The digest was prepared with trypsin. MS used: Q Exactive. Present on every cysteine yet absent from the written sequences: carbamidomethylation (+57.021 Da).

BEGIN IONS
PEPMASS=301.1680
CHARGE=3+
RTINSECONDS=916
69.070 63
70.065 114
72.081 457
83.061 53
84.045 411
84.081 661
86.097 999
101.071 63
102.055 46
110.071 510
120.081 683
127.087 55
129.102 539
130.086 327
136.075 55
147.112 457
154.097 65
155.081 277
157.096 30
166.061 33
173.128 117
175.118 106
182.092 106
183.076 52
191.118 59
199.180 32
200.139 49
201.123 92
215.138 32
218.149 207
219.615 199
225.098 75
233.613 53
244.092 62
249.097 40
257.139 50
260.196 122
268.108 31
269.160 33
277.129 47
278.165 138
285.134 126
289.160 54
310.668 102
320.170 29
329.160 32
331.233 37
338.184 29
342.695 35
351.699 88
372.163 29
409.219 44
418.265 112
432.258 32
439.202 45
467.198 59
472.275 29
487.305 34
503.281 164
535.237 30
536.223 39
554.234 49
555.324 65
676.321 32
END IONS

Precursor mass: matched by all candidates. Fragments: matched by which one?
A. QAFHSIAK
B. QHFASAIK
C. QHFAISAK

(A)
Matches among the b and y ions: 7 for A, 4 for B and 3 for C.

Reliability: almost certain
Fragment ions: 86.097 imm. L/I | 120.081 imm. F | 84.081 imm. K-NH3 | 129.102 y1-H2O | 110.071 imm. H | 147.112 y1 | 84.045 imm. Q-NH3 | 130.086 y1-NH3 | 218.149 y2 | 278.165 y5 2+ | 285.134 int(FH) | 418.265 y4 | 182.092 b2-H2O | 201.123 y2-NH3 | 351.699 y6 2+ | 225.098 int(HS) | 555.324 y5 | 101.071 a1 | 467.198 b4-NH3 | 233.613 b4-H2O 2+ | 183.076 b2-NH3 | 257.139 int(FH-CO) | 554.234 b5-NH3 | 200.139 y2-H2O | 277.129 b5-H2O 2+ | 409.219 int(HSIA) | 331.233 y3 | 342.695 y6-H2O 2+ | 269.160 y5-H2O 2+ | 329.160 b3-H2O | 372.163 int(FHS) | 320.170 int(HSI-H2O) | 338.184 int(HSI)